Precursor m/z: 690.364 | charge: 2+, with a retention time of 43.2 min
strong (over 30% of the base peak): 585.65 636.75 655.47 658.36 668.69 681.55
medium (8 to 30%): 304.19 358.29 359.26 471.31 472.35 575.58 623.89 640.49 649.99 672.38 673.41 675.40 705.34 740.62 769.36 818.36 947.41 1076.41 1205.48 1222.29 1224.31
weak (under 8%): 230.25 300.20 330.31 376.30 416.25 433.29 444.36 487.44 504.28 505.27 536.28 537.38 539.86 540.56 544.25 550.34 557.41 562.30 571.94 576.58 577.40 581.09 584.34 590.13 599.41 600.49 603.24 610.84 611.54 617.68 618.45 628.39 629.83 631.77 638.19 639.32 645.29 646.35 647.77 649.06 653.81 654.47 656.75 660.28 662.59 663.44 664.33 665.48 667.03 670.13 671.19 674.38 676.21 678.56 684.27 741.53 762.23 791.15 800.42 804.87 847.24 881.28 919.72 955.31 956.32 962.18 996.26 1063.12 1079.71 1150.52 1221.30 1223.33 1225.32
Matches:
1. [TMT6plex]-STSLSIEEER (near certain)
Calculated monoisotopic mass: 1378.7143 Da
Explained intensity: 17%
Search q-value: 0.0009
Order not shown by the fragments: S1-S3
What each peak is:
681.55,p-H2O^2
1076.41,b8
947.41,b7
304.19,y2
675.40,y5
1205.48,b9
818.36,b6
705.34,b5
800.42,b6-H2O
676.21,y5 M+1
762.23,y6
505.27,b3

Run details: Taxonomy: Homo sapiens. Experimental condition: run type: fraction series; material: hiPSC-derived pancreatic endocrine cells and adult pancreatic islets (mixed in TMT pool); extract: basic pH reversed-phase peptide fraction. Protein cleavage by trypsin. Instrument: Orbitrap Fusion; fragmentation: CID. The fragment scans are low resolution (about ±0.5 m/z).